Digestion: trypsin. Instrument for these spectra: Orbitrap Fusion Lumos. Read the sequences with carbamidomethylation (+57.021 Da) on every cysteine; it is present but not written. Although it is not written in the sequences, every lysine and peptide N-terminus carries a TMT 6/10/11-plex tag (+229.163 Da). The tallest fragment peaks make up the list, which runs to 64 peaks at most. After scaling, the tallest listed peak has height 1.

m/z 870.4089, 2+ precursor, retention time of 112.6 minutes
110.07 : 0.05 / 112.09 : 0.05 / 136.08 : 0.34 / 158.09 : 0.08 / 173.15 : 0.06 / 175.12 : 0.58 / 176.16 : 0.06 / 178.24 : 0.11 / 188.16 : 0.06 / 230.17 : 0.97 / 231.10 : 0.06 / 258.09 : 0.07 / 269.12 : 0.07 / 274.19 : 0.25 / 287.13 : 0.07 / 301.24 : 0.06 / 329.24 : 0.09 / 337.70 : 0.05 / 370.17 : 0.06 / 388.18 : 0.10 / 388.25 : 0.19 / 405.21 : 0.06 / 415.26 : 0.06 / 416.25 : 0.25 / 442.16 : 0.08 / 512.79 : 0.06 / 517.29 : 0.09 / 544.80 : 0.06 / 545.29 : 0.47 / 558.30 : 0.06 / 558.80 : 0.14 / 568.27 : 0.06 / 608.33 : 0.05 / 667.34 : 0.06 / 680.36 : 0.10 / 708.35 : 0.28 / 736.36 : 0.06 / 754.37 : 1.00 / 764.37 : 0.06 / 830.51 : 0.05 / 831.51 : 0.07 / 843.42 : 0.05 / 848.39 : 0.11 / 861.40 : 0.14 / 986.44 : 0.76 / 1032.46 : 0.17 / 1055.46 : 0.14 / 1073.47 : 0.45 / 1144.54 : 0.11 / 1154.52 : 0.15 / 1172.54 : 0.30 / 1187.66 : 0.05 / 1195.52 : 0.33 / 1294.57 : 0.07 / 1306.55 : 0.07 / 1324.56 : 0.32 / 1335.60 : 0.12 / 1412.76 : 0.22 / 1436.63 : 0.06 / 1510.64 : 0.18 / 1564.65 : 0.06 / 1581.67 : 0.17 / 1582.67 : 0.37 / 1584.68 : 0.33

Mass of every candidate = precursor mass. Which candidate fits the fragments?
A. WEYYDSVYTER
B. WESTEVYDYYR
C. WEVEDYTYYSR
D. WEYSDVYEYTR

The answer is A.

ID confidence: 0.99
Assigned peaks: 175.12 y1 | 405.21 y3 | 568.27 y4 | 667.34 y5 | 754.37 y6 | 1032.46 y8 | 1195.52 y9 | 1324.56 y10 | 416.25 b1 | 545.29 b2 | 708.35 b3 | 986.44 b5 | 1073.47 b6 | 1172.54 b7 | 1335.60 b8 | 1436.63 b9 | 158.09 y1-NH3 | 287.13 y2-NH3 | 388.18 y3-NH3 | 736.36 y6-H2O | 1306.55 y10-H2O | 1055.46 b6-H2O | 1154.52 b7-H2O | 388.25 a1 | 517.29 a2 | 680.36 a3 | 1144.54 a7 | 861.40 precursor-H2O^2 | 231.10 int. TE | 442.16 int. YYD | 112.09 Imm-R-NH3 | 136.08 Imm-Y | 230.17 tag ion